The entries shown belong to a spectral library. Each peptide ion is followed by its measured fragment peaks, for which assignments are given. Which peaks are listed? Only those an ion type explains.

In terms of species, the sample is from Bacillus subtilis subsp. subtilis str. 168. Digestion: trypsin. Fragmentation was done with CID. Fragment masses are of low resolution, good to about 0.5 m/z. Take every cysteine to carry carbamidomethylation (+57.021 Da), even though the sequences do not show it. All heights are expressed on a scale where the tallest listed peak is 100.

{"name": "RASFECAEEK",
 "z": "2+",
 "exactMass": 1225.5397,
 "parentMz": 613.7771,
 "data": [[258.1, 18.2, "y2-H2O"], [276.1, 18.1, "y2"], [387.2, 8.2, "y3-H2O"], [405.1, 3.1, "y3"], [462.3, 3.7, "b4"], [476.3, 4.1, "y4"], [477.3, 1.1, "y4 M+1"], [573.2, 2.3, "b5-H2O"], [591.3, 23.9, "b5"], [592.3, 6.1, "b5 M+1"], [605.0, 51.6, "prec-H2O++"], [636.3, 12.7, "y5"], [637.3, 1.6, "y5 M+1"], [751.3, 15.5, "b6"], [752.3, 5.1, "b6 M+1"], [765.3, 2.4, "y6"], [766.3, 1.1, "y6 M+1"], [794.4, 8.3, "a7"], [822.4, 24.1, "b7"], [823.4, 5.9, "b7 M+1"], [912.5, 2.5, "y7"], [923.4, 5.1, "a8"], [934.4, 2.5, "b8-NH3"], [935.4, 1.1, "b8-NH3 M+1"], [951.4, 100.0, "b8"], [952.4, 34.1, "b8 M+1"], [999.4, 4.9, "y8"], [1063.5, 2.3, "b9-NH3"], [1070.5, 3.9, "y9"], [1071.5, 2.4, "y9 M+1"], [1080.5, 40.0, "b9"], [1081.5, 16.0, "b9 M+1"]]}
Confidence: 99%

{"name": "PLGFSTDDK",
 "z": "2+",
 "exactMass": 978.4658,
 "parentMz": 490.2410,
 "data": [[147.1, 3.6, "y1"], [183.1, 24.3, "a2"], [211.1, 16.2, "b2"], [262.1, 22.0, "y2"], [377.3, 5.2, "y3"], [385.3, 8.6, "y7++"], [415.3, 4.4, "b4"], [478.2, 5.3, "y4"], [481.2, 32.2, "prec-H2O++"], [565.4, 9.5, "y5"], [700.5, 3.3, "b7-H2O"], [712.5, 7.4, "y6"], [718.4, 38.0, "b7"], [719.4, 11.0, "b7 M+1"], [769.4, 100.0, "y7"], [770.4, 5.0, "y7 M+1"], [815.4, 2.7, "b8-H2O"], [833.5, 8.5, "b8"], [882.5, 16.9, "y8"]]}
Confidence: 99%